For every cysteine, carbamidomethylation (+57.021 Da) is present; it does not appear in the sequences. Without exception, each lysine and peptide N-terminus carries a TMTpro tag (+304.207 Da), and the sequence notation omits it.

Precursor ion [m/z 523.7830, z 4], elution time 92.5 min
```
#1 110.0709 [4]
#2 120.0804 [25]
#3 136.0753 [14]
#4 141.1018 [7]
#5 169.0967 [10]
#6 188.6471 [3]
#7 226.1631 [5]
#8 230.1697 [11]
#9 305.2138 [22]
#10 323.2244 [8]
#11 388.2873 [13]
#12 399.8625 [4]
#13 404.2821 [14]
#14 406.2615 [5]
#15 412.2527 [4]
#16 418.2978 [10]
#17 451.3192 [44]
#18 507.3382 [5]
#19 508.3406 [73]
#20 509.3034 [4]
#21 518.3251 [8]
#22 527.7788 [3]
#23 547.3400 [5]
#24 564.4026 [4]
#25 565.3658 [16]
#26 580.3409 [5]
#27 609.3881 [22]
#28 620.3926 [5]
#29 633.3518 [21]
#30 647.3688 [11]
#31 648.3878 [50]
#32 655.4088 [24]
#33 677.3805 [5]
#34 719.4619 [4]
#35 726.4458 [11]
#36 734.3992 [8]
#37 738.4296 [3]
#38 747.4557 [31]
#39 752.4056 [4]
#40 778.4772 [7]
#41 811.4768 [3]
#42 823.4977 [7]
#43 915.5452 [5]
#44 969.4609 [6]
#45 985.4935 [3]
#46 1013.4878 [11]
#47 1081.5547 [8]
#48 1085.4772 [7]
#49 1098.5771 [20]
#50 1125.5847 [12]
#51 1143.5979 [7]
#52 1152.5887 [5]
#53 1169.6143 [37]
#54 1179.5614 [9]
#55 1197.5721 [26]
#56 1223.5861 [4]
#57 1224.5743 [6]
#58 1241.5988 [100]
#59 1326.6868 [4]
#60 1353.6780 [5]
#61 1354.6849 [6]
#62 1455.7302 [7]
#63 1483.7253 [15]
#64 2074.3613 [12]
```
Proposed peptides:
- VNDTIQIDLETGK with a calcium ion in place of two protons (+37.947 Da) (unlocalised), probability 0.90
Protein's organism: Mus musculus
Annotated peaks:
mz,ion
451.3192,y1 +K
226.1631,y1(2+)
508.3406,y2 +G
609.3881,y3 +T
738.4296,y4 +E
404.2821,b1 +V
518.3251,b2 +N
633.3518,b3 +D
734.3992,b4 +T
1241.5988,b8
1354.6849,b9 +L
1483.7253,b10 +E
1223.5861,b8-H2O
1224.5743,b8-NH3
1326.6868,a9
1455.7302,a10
305.2138,intact tag

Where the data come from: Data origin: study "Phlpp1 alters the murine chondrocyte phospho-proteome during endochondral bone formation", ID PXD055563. The sample derives from Mus musculus. Recorded for this sample: material: chondrocytes; extract: total protein (unenriched); fraction: 12. Protease used: trypsin. The instrument was Orbitrap Fusion Lumos.